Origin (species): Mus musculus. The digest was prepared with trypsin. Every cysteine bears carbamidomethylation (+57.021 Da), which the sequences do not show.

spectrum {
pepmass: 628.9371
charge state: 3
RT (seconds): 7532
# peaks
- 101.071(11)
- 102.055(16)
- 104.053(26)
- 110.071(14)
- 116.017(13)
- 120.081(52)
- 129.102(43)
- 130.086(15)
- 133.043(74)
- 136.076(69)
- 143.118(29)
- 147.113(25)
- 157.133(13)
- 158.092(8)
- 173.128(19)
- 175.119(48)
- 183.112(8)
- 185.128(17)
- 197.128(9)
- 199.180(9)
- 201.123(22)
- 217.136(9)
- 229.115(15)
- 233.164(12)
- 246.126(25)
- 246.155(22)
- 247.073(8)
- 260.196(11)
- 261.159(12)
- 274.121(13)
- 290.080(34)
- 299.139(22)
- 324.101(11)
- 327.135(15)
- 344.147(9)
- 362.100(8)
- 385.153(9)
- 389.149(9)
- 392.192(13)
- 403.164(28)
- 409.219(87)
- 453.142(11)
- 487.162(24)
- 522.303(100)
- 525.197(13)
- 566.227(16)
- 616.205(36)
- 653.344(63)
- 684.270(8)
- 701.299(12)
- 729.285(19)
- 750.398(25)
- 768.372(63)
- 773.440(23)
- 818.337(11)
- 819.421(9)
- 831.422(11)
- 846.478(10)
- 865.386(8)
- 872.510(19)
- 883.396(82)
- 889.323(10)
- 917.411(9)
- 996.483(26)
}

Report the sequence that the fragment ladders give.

The uncharged mass of the precursor at m/z 628.9371 (3+) is 1883.789 Da.

The y-ion series, read from the C-terminus, with a start of 19.018 (water plus a proton):
y1 175.119: +156.101 = R
y2 246.155: +71.036 = A
y3 409.219: +163.064 = Y
y4 522.303: +113.084 = L/I
y5 653.344: +131.041 = M
y6 768.372: +115.028 = D
y7 883.396: +115.024 = D
y8 996.483: +113.087 = L/I
Going from the last y ion to the whole peptide (MH+): 888.31 = an unassigned stretch

b series read N-terminus first; origin at a proton (1.007):
b2 327.135: +326.128 = possibly Y + Y
b3 487.162: +160.027 = C(+57.02)
b4 616.205: +129.043 = E
b5 729.285: +113.080 = L/I
b6 889.323: +160.038 = C(+57.02)

Combined: [326.128 Da]CELCLDDMLYAR. These steps give only the mass of each gap. L stands for leucine or isoleucine, which have the same mass.

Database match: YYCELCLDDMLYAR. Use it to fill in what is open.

Gap 326.128 -> YY (326.127)
Calculated mass 1883.789 Da; observed 1883.789 Da.

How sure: very high
Fragment annotation:
  175.119 y1
  246.155 y2
  409.219 y3
  522.303 y4
  653.344 y5
  768.372 y6
  883.396 y7
  996.483 y8
  327.135 b2
  487.162 b3
  616.205 b4
  729.285 b5
  889.323 b6
  158.092 y1-NH3
  392.192 y3-NH3
  865.386 y7-H2O
  299.139 a2
  701.299 a5
  246.126 LC-CO internal
  247.073 DM internal
  274.121 LC internal
  290.080 CE internal
  324.101 YC internal
  344.147 LDD internal
  362.100 DDM internal
  385.153 CEL-H2O internal
  389.149 CLD internal
  403.164 CEL internal
  453.142 YCE internal
  566.227 YCEL internal
  102.055 imm(E)
  104.053 imm(M)
  133.043 imm(C(cam))
  136.076 imm(Y)